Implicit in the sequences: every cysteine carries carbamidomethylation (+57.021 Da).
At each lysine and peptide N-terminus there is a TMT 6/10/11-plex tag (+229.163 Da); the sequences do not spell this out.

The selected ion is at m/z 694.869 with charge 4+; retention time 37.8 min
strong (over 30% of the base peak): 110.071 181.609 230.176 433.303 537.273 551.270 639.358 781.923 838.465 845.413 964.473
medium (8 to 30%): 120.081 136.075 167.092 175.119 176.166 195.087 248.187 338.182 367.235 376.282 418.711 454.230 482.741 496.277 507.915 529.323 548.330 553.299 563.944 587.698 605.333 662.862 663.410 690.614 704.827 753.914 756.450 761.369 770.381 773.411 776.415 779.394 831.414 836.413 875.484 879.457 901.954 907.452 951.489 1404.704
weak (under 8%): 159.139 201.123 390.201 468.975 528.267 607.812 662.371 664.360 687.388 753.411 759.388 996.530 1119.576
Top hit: HEGPEGAGHLGDLPALVVNNDGK + a sodium ion in place of a proton (+21.982 Da) (site open)
How sure: high, 90%
Observed mass: 2775.447 Da
What each peak is:
mz,ion
781.923,y13++
964.473,b8+
838.465,y14++
110.071,H immonium
433.303,y2+
551.270,b9++
845.413,b15++
418.711,b6++
901.954,b16++
704.827,b12++
376.282,y1+
776.415,y5+
553.299,b3+
907.452,b7+
482.741,b8++
367.235,b1+
496.277,b2+
690.614,precursor-NH3++++
951.489,b17++
779.394,b5+
563.944,b15+++
167.092,internal GH-CO
548.330,y3+
507.915,b13+++
454.230,b7++
875.484,y6+
773.411,y13-NH3++
761.369,b13++
836.413,b6+
879.457,a7+
195.087,internal GH
753.914,y12++ 13C
390.201,b5++
753.411,y12++
662.371,y4+
759.388,y5-NH3+
607.812,b10++

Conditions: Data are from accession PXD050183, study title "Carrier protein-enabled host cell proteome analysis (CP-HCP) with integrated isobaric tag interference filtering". Biological source: Escherichia coli. Recorded for this sample: strain: DH5-alpha; material: cell lysate digest; medium: LB broth. Enzyme: trypsin. The mass spectrometer used was Orbitrap Fusion, with HCD as the fragmentation method.